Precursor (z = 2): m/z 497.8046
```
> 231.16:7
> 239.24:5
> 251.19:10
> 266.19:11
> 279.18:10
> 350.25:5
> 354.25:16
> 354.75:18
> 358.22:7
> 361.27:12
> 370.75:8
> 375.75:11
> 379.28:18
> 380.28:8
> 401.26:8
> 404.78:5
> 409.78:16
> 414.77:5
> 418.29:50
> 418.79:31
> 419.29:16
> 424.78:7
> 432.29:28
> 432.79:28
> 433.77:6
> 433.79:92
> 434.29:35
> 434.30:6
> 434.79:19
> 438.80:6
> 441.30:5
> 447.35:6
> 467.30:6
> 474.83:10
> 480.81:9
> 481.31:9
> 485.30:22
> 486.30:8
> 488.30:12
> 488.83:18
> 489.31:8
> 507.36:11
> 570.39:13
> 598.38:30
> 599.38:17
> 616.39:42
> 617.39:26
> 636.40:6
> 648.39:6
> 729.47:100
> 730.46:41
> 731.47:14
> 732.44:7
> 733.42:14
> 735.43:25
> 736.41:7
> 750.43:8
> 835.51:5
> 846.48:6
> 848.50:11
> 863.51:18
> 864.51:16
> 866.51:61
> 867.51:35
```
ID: KHLKEGGLL (0.99)
Modified residues: none | Formula: C45H79N13O12 | Monoisotopic mass: 993.5971 Da | Mass error: -2.5 ppm | Organism: Homo sapiens | Measured neutral mass: 993.595 Da | Termini: one end was not made by the enzyme | Stretches of unproven order: none
Peak assignments:
* 488.30 = y5
* 616.39 = y6
* 729.47 = y7
* 866.51 = y8
* 433.79 = y8++
* 266.19 = b2
* 379.28 = b3
* 507.36 = b4
* 636.40 = b5
* 750.43 = b7
* 863.51 = b8
* 848.50 = y8-H2O
* 361.27 = b3-H2O
* 733.42 = b7-NH3
* 846.48 = b8-NH3
* 835.51 = a8
* 488.83 = prec-H2O++
* 730.46 = y7 isotope
* 867.51 = y8 isotope

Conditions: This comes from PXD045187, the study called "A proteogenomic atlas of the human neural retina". Sample from Homo sapiens. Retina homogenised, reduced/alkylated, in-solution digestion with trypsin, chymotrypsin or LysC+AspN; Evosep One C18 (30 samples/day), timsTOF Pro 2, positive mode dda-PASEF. Sample details: material: neural retina; clinical group: healthy (no visual impairment). Proteins were proteolysed with chymotrypsin. Acquired on timsTOF Pro 2. Low-resolution MS/MS; allow 0.5 m/z on fragment masses.